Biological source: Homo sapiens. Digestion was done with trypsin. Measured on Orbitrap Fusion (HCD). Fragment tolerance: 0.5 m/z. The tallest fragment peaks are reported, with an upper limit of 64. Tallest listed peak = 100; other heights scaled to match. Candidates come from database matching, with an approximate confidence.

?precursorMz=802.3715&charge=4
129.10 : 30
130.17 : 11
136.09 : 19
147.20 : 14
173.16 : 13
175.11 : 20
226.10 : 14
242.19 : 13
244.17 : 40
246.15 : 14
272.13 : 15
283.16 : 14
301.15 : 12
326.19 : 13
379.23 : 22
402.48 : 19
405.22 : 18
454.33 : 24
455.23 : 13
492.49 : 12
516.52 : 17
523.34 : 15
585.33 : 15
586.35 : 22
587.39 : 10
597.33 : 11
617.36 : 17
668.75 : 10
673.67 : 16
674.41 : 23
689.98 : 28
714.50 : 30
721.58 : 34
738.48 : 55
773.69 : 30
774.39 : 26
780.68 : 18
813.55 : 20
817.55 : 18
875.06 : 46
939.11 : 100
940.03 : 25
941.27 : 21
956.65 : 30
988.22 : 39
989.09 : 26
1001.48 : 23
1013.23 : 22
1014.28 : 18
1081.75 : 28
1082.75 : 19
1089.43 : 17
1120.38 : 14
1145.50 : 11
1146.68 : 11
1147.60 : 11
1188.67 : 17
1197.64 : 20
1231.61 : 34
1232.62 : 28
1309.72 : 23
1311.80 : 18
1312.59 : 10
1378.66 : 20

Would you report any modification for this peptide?
No reportable modification.

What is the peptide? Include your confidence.
RTREEEEDSTIEASDQVSDDTVEMPLPK (prob. 0.99)

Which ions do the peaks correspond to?
y(1) 147.20
y(2) 244.17
y(4) 454.33
y(5) 585.33
y(6) 714.50
y(7) 813.55
y(11) 1231.61
y(20)^2+ 1081.75
b(4)^2+ 272.13
b(8)^2+ 523.34
b(10)^2+ 617.36
b(12)^2+ 738.48
b(14)^2+ 817.55
b(15)^2+ 875.06
b(16)^2+ 939.11
b(19)^2+ 1089.43
b(21)^2+ 1197.64
b(23)^2+ 1311.80
y(2)-18 226.10
b(21)-18^2+ 1188.67
a(1) or y(1)-18 129.10
y(11) M+1 1232.62

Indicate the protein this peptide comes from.
Nucleoprotein TPR (TPR, P12270), residues 1830 to 1857.

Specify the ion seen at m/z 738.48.
That peak, m/z 738.48, is b(12)^2+: the first 12 residues (RTREEEEDSTIE), charge 2+.

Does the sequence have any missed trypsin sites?
2, namely after R1 and R3.

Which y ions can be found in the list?
y1, y2, y4, y5, y6, y7, y11 and y20.